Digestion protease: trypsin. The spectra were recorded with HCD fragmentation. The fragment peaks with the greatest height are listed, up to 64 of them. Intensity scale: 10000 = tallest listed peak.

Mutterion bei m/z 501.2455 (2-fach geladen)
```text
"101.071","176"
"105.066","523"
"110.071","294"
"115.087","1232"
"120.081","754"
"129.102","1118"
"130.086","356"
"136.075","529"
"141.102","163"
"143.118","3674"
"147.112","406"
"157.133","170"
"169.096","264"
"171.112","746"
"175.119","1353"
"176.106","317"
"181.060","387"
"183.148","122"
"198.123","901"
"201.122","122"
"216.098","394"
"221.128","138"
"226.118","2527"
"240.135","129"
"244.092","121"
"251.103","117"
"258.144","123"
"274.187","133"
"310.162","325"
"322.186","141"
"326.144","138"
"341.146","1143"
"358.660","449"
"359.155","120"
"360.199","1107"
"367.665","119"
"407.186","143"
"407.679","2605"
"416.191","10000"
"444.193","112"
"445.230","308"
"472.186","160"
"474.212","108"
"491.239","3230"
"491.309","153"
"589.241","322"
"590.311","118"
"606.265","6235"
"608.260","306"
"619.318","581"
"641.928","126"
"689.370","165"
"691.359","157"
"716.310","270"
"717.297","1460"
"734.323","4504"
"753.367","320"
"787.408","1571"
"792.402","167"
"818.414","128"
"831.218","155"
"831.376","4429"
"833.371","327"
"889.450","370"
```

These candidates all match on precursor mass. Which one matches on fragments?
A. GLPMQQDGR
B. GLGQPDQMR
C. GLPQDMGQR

C - GLPQDMGQR. b and y ions matched to peaks: 6 for A, 4 for B and 9 for C.

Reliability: 99%
Peak identities: 101.071 imm(Q) | 143.118 a2 | 171.112 b2 | 175.119 y1 | 198.123 internal-PQ-CO | 216.098 internal-QD-CO | 226.118 internal-PQ | 244.092 internal-QD | 341.146 internal-PQD | 358.660 y6-H2O++ | 359.155 y6-NH3++ | 360.199 y3 | 367.665 y6++ | 407.186 y7-H2O++ | 407.679 y7-NH3++ | 416.191 y7++ | 472.186 internal-PQDM | 474.212 y4-NH3 | 491.239 y4 | 589.241 y5-NH3 | 606.265 y5 | 716.310 y6-H2O | 717.297 y6-NH3 | 734.323 y6 | 831.376 y7